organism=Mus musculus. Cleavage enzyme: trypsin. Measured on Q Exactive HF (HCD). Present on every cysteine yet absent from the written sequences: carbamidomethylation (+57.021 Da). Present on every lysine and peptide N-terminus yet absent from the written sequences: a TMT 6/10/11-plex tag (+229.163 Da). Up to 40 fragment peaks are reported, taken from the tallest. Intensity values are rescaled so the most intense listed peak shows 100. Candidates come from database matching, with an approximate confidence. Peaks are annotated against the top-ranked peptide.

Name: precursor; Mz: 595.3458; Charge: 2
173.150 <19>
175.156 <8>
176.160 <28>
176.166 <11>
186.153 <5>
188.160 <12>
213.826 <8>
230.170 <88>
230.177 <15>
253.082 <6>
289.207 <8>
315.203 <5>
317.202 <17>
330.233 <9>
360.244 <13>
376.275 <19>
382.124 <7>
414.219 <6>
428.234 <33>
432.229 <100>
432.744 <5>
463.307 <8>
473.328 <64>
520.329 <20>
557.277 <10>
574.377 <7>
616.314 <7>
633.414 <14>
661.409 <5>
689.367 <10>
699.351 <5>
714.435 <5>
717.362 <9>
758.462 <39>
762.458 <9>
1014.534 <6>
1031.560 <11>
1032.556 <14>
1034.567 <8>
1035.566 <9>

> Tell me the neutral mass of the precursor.
Applying (m/z − 1.00728) × 2 yields 1188.677 Da.

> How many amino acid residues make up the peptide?
7 residues in total.

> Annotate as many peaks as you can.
{"376.275": "y1 +K", "473.328": "y2 +P", "574.377": "y3 +T", "661.409": "y4 +S", "758.462": "y5 +P", "317.202": "b1 +S", "432.229": "b2 +D", "616.314": "b4 +PS", "717.362": "b5 +T", "414.219": "b2-H2O", "699.351": "b5-H2O", "289.207": "a1", "689.367": "a5", "230.170": "cleaved tag"}

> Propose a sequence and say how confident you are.
1. SDPSTPK, probability 0.99

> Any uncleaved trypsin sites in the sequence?
The peptide contains none.

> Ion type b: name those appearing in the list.
b1, b2, b4 and b5.

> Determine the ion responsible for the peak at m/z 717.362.
Identity of m/z 717.362: b5 - the first 5 residues (SDPST), charge 1+.

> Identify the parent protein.
Ribosomal L1 domain-containing protein 1 (Rsl1d1, Q8BVY0), residues 381 to 387.